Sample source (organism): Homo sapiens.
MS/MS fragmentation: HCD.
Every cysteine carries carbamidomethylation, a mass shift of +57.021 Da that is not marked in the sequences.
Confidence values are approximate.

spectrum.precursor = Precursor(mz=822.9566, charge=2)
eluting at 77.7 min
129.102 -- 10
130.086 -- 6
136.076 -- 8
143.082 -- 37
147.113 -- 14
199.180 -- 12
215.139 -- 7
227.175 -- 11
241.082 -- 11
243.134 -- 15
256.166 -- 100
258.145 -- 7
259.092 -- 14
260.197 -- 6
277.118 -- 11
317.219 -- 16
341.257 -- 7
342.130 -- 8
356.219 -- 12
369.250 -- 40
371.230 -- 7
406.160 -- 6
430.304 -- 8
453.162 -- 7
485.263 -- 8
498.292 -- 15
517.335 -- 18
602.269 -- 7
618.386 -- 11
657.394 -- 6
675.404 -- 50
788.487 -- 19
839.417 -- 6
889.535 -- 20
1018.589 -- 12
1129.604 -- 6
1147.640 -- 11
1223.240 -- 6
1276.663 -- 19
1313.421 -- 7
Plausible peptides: {"(+43.01)-VLLEEETLGTSLGLK": "high"}
Mods: carbamylation on the N-terminus
Monoisotopic mass: 1643.8982 Da
Error: +0.3 ppm
Matched intensity: 86%
From protein: Torsin-1A-interacting protein 1 (TOR1AIP1, Q5JTV8)
Residues: 512-526
Organism: Homo sapiens
Annotation:
- 147.113: y1
- 260.197: y2
- 317.219: y3
- 430.304: y4
- 517.335: y5
- 618.386: y6
- 675.404: y7
- 788.487: y8
- 889.535: y9
- 1276.663: y12
- 143.082: b1
- 256.166: b2
- 369.250: b3
- 498.292: b4
- 129.102: y1-18
- 130.086: y1-17
- 657.394: y7-18
- 1129.604: y11-18
- 839.417: b7-18
- 341.257: a3
- 199.180: int(LL-28)
- 215.139: int(TL)
- 227.175: int(LL)
- 241.082: int(EE-18)
- 243.134: int(LE)
- 258.145: int(SLG)
- 259.092: int(EE)
- 356.219: int(LLE)
- 371.230: int(SLGL)
- 485.263: int(LLEE)